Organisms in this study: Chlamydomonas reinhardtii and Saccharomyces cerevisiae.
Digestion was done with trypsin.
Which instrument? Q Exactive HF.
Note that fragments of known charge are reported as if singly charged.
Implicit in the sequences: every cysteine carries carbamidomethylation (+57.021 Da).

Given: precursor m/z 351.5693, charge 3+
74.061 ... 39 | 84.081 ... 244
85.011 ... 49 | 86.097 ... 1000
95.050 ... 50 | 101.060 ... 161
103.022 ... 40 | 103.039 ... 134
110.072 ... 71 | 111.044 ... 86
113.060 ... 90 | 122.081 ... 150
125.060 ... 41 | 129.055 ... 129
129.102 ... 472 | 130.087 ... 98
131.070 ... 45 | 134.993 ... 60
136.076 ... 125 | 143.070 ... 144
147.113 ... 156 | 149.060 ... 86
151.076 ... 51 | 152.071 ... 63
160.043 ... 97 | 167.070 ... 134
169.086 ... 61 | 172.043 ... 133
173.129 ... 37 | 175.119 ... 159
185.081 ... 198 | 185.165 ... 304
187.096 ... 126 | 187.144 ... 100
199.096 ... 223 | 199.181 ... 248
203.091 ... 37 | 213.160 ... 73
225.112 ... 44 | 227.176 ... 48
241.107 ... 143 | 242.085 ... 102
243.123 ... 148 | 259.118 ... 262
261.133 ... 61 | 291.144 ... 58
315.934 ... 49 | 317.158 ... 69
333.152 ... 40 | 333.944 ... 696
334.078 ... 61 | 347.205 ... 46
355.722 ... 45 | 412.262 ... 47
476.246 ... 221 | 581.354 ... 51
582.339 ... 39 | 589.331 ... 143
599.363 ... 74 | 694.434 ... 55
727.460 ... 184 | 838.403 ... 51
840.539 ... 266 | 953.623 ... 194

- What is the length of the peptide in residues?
  Peptide length = 9 residues.

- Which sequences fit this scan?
  VLLKRPAQK (98%)

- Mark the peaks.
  [(147.113, "y1"), (74.061, "y1++"), (599.363, "y5"), (727.460, "y6"), (840.539, "y7"), (953.623, "y8"), (213.160, "b2"), (129.102, "y1-H2O"), (130.087, "y1-NH3"), (582.339, "y5-NH3"), (355.722, "y6-NH3++"), (412.262, "y7-NH3++"), (185.165, "a2"), (84.081, "imm. K-NH3"), (86.097, "imm. L/I")]

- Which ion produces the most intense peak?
  m/z 86.097, ion imm. L/I, the immonium ion of leucine or isoleucine.

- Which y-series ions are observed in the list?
  y1, y5, y6, y7 and y8.

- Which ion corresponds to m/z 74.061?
  The identity of the m/z 74.061 peak is y1++: the last residue (K), charge 2+.

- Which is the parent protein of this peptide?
  5'-3' exoribonuclease 1 (XRN1, P22147, Saccharomyces cerevisiae), residues 1320 to 1328.